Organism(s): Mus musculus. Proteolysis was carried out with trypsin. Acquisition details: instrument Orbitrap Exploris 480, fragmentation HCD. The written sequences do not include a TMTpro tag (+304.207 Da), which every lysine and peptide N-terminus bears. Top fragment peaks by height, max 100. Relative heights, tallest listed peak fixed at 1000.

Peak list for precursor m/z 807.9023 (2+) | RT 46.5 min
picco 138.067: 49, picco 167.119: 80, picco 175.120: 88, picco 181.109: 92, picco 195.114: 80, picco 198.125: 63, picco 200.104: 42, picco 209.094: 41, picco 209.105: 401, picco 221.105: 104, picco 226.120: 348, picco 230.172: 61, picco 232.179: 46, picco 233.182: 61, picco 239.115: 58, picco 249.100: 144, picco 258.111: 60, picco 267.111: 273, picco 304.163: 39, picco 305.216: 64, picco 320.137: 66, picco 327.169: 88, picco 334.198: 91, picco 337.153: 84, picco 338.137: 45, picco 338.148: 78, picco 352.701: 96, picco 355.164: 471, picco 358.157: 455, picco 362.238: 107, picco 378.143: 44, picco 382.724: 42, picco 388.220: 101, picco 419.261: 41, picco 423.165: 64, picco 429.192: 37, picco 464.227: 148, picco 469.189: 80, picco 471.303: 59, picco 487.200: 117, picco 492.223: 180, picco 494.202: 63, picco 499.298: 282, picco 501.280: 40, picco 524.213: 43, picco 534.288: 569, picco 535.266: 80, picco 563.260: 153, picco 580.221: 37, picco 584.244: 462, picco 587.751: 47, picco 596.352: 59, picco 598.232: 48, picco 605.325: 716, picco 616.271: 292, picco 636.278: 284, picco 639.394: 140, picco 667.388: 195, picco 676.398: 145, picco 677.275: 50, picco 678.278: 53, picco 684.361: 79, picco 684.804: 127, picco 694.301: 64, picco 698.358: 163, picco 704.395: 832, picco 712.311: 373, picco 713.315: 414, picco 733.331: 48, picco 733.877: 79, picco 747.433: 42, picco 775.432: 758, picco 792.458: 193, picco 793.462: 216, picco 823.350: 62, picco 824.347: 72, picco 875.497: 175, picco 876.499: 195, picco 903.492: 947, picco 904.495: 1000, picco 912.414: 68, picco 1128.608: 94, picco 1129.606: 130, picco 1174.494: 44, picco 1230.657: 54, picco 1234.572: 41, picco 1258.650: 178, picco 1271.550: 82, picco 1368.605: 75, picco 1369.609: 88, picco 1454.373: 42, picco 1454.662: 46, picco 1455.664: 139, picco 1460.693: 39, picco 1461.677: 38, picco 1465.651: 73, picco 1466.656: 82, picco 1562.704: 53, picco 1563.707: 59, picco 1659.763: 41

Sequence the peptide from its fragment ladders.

Precursor at m/z 807.9023 and 2+, hence neutral mass 1613.790 Da.

y series (read from the C-terminus; start 19.018, water plus a proton):
y? 358.157: +339.139 = a stretch of undetermined residues
y? 487.200: +129.043 = E
y? 712.311: +225.111 = a gap (could be P + Q, in either order)
Interval from the last y ion to the full peptide (MH+): 902.49 = a stretch of undetermined residues

From a start of one proton (1.007), the b ions read from the N-terminal end:
b1 362.238: +361.231 = G with the terminal +304.21
b2 419.261: +57.023 = G
b3 534.288: +115.027 = D
b4 605.325: +71.037 = A
b5 704.395: +99.070 = V
b6 775.432: +71.037 = A
b7 903.492: +128.060 = Q
b9 1128.608: +225.116 = a gap (could be P + Q, in either order)

Combined: GGDAVAQ[gap 225.116]E[gap 339.139]. These steps give only the mass of each gap.

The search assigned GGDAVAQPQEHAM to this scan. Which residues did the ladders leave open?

The gap of 225.116 is PQ, calculated 225.111.
The gap of 339.139 is HAM, calculated 339.137.
Calculated mass 1613.779 Da; observed 1613.790 Da.

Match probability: 99%
Peak identities: 358.157 y3 | 487.200 y4 | 712.311 y6 | 362.238 b1 | 419.261 b2 | 534.288 b3 | 605.325 b4 | 704.395 b5 | 775.432 b6 | 903.492 b7 | 1128.608 b9 | 469.189 y4-H2O | 598.232 y5-NH3 | 694.301 y6-H2O | 823.350 y7-NH3 | 676.398 a5 | 747.433 a6 | 875.497 a7 | 320.137 int EHA-H2O | 337.153 int PQE-H2O | 338.148 int EHA | 355.164 int PQE | 492.223 int PQEH | 563.260 int PQEHA | 305.216 cleaved tag | 876.499 a7 13C | 904.495 b7 13C | 1129.606 b9 13C
Probable co-eluting peptide: GHPAPPPPPPPQEEEEEER, 3+, precursor 808.40. Ions: 175.120 y1 | 304.163 y2 | 499.298 b2 | 596.352 b3 | 667.388 b4 | 1174.494 y9 | 1271.550 y10 | 1368.605 y11 | 1465.651 y12 | 1562.704 y13 | 1659.763 y14